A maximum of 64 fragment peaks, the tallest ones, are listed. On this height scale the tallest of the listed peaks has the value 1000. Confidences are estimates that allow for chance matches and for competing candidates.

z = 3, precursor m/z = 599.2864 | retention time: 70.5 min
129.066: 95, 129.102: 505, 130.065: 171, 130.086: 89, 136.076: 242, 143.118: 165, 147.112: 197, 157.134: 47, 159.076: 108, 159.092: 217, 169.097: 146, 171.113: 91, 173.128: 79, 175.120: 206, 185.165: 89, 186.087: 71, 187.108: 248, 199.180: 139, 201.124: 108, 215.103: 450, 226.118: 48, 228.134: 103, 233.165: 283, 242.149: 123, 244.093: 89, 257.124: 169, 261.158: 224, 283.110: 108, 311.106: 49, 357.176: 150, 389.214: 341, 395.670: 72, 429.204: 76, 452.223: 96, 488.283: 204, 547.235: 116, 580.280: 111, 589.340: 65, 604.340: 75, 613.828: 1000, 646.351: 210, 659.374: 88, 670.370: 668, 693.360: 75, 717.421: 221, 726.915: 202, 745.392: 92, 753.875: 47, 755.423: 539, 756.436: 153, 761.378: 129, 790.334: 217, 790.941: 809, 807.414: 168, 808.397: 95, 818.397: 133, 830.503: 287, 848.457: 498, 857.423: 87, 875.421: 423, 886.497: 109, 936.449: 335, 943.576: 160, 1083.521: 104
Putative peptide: EC(cam)KFWGLGGDGTVGANK (firm)
PTMs: carbamidomethylation on C2 | Bond coverage: 8 of 16 | Precursor neutral mass: 1794.837 Da | Order not fixed by the main ion series: E1-L7, G11-T12, G14-A15
Annotated peaks: 129.102 = y1-H2O+, 130.086 = y1-NH3+, 147.112 = y1+, 159.092 = imm W, 228.134 = GLG internal, 261.158 = y2+, 389.214 = y4+, 395.670 = b6-H2O++, 429.204 = y10-H2O++, 488.283 = y5+, 547.235 = b4-H2O+, 646.351 = y7+, 761.378 = y8+, 790.334 = b6-H2O+, 818.397 = y9+, 875.421 = y10+

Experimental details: Digestion enzyme: trypsin.